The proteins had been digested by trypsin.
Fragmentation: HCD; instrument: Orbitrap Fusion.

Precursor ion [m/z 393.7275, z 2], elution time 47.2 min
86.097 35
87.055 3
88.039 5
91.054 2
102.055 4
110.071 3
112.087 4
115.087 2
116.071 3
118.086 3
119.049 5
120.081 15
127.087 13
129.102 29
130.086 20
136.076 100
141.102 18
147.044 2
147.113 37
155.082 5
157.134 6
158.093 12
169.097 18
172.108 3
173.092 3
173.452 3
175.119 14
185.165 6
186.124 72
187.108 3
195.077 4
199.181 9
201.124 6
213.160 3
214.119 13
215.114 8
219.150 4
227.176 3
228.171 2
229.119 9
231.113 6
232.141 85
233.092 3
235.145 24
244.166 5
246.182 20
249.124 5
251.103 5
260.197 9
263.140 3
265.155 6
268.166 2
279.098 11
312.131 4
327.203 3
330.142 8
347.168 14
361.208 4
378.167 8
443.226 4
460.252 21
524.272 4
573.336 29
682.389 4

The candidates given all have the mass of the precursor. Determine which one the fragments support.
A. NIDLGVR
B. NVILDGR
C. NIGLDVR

B

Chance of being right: 99%
Annotated peaks: 86.10 is L/I immonium, 87.06 is a1, 88.04 is D immonium, 112.09 is R-NH3 immonium, 158.09 is y1-NH3, 175.12 is y1, 185.17 is int. VI-CO, 186.12 is a2, 199.18 is int. IL-CO, 201.12 is int. LD-CO, 213.16 is int. VI, 214.12 is b2, 215.11 is y2-NH3, 227.18 is int. IL, 229.12 is int. LD, 232.14 is y2, 327.20 is b3, 330.14 is y3-NH3, 347.17 is y3, 443.23 is y4-NH3, 460.25 is y4, 573.34 is y5